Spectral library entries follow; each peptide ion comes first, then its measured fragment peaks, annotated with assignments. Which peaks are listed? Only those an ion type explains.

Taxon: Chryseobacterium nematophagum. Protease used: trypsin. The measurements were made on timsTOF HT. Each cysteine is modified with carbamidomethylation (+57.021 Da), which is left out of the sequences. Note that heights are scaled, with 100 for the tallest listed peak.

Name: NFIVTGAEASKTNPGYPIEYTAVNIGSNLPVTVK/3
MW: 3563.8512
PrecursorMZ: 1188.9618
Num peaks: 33
347.225 17 y3
375.205 24 b3
474.272 12 b4
543.348 51 y5
614.322 13 b6-18
656.436 9 y6
703.372 11 b7
857.506 38 y8
903.444 10 b9
914.533 82 y9
958.022 15 y18(2+)
958.529 21 y18(2+)+i
1141.662 19 y11
1163.067 13 b22(2+)
1240.709 20 y12
1311.757 12 y13
1326.189 14 b25(2+)
1333.675 15 b13
1633.800 10 b16-17
1650.809 10 b16
1860.954 15 b18
2153.051 17 b20
2232.186 19 y21
2254.097 19 b21
2307.142 31 b22-18
2325.146 36 b22
2424.215 49 b23
2651.321 43 b25
2708.359 11 b26
2733.456 10 y26
2862.489 11 y27
3022.533 62 b29
3564.863 100 prec
Posterior probability: 99%

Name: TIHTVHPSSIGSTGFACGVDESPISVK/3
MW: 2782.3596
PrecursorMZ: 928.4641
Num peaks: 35
534.310 7 b5-18
543.350 20 y5
552.317 9 b5
630.383 36 y6
631.311 13 y12(2+)
679.346 14 b14-18(2+)
688.360 40 b14(2+)
759.429 20 y7
856.430 13 y8-18
874.450 56 y8
955.465 17 b19(2+)
973.520 17 y9
1030.541 40 y10
1055.570 13 b10-18
1073.579 12 b10
1077.505 7 b21(2+)
1121.024 16 b22(2+)
1190.572 54 y11
1300.667 21 b13-18
1318.681 34 b13
1408.683 14 y13
1465.702 15 y14
1522.776 49 b15
1566.740 8 y15
1593.807 100 b16
1725.841 8 a17
1753.842 56 b17
1810.840 27 b18
2024.942 36 b20
2094.999 20 y21
2153.983 9 b21
2241.028 28 b22
2538.203 8 b25
2569.206 10 y25
2619.243 13 b26-18
Posterior probability: 99%

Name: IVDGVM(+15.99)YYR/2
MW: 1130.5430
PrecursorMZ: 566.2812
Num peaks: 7
385.213 10 b4
500.734 12 y8-18(2+)
648.282 8 y4
740.374 39 y6-64
804.375 24 y6
919.403 100 y7
1018.470 28 y8
Posterior probability: 99%